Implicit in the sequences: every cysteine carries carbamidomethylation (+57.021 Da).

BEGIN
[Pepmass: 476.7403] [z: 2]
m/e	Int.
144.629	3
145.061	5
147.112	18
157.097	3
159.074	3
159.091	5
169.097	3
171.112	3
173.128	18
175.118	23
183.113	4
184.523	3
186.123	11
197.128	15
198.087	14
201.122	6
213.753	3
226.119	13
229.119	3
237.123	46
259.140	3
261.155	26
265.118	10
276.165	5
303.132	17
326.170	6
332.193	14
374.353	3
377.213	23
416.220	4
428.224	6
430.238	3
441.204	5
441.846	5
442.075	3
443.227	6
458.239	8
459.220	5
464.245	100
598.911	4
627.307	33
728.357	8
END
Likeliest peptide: [Gln->pyro-Glu]-QLTYSTTR (near certain)
PTMs: cyclisation to pyroglutamate on the N-terminus; Calculated monoisotopic mass: 951.4662 Da; Mass error: -0.1 ppm; Matched intensity: 55%; Bonds covered: 6 of 7; Taxon: Caenorhabditis elegans; Measured neutral mass: 951.466 Da; Residues the ladder does not order: Q1-L2
What each peak is: 175.118 = y(1), 276.165 = y(2), 377.213 = y(3), 464.245 = y(4), 627.307 = y(5), 728.357 = y(6), 326.170 = b(3), 259.140 = y(2)-NH3, 197.128 = a(2), 237.123 = internal TY-CO, 265.118 = internal TY

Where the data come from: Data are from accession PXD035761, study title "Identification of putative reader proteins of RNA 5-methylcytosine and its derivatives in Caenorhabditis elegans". Sample source (organism): Caenorhabditis elegans. Sample conditions: material: whole worm lysate, RNA bait pulldown; time: gravid adult; medium: NGM plates with E. coli HB101. Peptides were generated by digestion with trypsin. Data acquired on Q Exactive. Fragment m/z values are singly charged equivalents where a charge could be assigned, and as recorded otherwise.